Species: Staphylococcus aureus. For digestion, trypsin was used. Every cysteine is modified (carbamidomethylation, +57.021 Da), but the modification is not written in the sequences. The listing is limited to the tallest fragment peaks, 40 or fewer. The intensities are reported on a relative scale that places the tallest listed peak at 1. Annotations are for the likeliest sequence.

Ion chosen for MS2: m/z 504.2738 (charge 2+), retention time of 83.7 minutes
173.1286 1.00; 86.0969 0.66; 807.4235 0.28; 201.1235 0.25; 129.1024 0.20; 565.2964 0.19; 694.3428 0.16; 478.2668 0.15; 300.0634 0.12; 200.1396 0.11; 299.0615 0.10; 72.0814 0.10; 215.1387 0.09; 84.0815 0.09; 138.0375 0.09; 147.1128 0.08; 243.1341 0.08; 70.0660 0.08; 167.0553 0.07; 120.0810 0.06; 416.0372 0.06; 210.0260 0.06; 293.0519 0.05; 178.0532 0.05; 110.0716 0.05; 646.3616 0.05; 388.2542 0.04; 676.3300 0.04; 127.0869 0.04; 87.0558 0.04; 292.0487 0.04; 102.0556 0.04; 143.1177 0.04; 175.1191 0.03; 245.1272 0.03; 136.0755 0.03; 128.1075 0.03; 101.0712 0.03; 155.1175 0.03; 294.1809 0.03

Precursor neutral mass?
1006.533 Da, calculated as (m/z − 1.00728) × 2.

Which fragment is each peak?
y1 +K = 147.1128 | y2 +F = 294.1809 | y4 +PS = 478.2668 | y5 +S = 565.2964 | y6 +E = 694.3428 | y7 +I = 807.4235 | b2 +SI = 201.1235 | y1-H2O = 129.1024 | y6-H2O = 676.3300 | a2 = 173.1286 | internal IE-CO = 215.1387 | internal IE = 243.1341 | imm(P) = 70.0660 | imm(K-NH3) = 84.0815 | imm(L/I) = 86.0969 | imm(E) = 102.0556 | imm(F) = 120.0810

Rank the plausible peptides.
  SIIESPSFK (prob. 0.99)